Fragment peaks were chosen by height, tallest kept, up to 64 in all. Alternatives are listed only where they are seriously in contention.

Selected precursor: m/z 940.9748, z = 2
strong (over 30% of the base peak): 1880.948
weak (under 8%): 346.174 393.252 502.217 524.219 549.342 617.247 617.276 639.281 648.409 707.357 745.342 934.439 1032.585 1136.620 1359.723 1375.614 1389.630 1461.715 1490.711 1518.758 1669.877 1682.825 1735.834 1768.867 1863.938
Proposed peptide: LPMC[Carbamidomethyl]DKC[Carbamidomethyl]GTGIVGVFVK - strong, 90%
Monoisotopic mass: 1879.9358 Da
Precursor mass error: -0.4 ppm
Matched intensity: 78%
Backbone bonds with an ion: 7 of 16
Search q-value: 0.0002
Protein match: PDZ and LIM domain protein 1 (PDLIM1, O00151)
Protein positions: 257-273
Protein's organism: Homo sapiens
Fragment ions: {"393.252": "y3", "549.342": "y5", "648.409": "y6", "1136.620": "y11", "502.217": "b4", "617.247": "b5", "745.342": "b6", "617.276": "b11^2+", "1389.630": "b13", "1880.948": "prec"}

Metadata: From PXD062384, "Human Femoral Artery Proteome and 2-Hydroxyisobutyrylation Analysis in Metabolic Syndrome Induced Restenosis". Organism: Homo sapiens. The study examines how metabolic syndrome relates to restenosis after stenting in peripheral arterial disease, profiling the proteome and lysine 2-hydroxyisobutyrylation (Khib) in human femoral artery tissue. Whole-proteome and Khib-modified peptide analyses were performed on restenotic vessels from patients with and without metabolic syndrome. The sample was digested using trypsin. Which instrument? timsTOF Pro. Multiply charged fragments may be listed at their singly charged m/z, since the data were charge-deconvoluted.